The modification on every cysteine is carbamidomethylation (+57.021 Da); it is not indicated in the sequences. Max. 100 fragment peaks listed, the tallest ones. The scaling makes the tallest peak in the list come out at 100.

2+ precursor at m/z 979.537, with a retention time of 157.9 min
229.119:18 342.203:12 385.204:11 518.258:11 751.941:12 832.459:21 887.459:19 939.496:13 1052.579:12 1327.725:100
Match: VELAAFPGELVAMQLIEK - 60%; else another sequence or form - 40%
Fragment ions:
m/z 229.119: b2
m/z 342.203: b3
m/z 832.459: y7
m/z 1327.725: y12

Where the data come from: Origin (species): Caenorhabditis elegans. Experimental condition: material: whole animals, neuronal proteins labelled by TurboID; genotype: pkc-1(nj3) loss of function; pan-neuronal TurboID; time: young adult; extract: streptavidin-enriched proteins, total peptides. Cleavage enzyme: trypsin. Run on Q Exactive HF, fragmented with HCD.